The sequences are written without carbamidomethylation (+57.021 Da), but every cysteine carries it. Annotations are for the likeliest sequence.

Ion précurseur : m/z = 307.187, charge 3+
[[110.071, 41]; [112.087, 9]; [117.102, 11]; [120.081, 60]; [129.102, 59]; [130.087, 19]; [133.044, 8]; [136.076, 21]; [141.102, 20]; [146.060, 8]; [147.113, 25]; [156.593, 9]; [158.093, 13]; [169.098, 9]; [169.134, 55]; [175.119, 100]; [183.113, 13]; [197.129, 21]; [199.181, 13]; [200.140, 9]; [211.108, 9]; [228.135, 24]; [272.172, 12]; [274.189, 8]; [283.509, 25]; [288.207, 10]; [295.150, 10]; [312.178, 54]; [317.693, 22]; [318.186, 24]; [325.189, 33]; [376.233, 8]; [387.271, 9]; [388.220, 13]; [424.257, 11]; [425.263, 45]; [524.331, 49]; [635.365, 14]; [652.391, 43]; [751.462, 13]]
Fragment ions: [(175.12, "y1"), (312.18, "y2"), (156.59, "y2^2+"), (425.26, "y3"), (524.33, "y4"), (652.39, "y5"), (751.46, "y6"), (376.23, "y6^2+"), (283.51, "y7^3+"), (169.10, "b2"), (158.09, "y1-NH3"), (295.15, "y2-NH3"), (635.37, "y5-NH3"), (318.19, "y5-NH3^2+"), (141.10, "a2"), (169.13, "internal PV-CO"), (197.13, "internal PV"), (200.14, "internal VQ-CO"), (228.14, "internal VQ"), (325.19, "internal PVQ"), (424.26, "internal PVQV"), (110.07, "immonium H"), (112.09, "immonium R-NH3")]
Peptide: APVQVIHR
Confidence: high, 99%
Molecular formula: C41H70N14O10 | Matched intensity: 67% | Cleavages seen: 7 of 7 | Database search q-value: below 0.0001 | From protein: Proteasomal ATPase-associated factor 1 (PAAF1, Q9BRP4) | Observed mass: 918.539 Da | Residues whose order the peaks leave open: none

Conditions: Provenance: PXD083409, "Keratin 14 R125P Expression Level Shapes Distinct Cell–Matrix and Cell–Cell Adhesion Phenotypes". Sample organism: Homo sapiens. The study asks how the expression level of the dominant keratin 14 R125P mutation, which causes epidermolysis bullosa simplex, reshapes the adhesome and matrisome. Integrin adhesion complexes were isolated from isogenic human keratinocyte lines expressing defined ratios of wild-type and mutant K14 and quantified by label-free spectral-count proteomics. Conditions of this sample: material: integrin adhesion complexes from keratinocytes; time: 72 h culture; extract: DTBP-crosslinked integrin adhesion complex isolation, in-gel trypsin digestion. The protease here was trypsin. Note that the instrument was Q Exactive HF.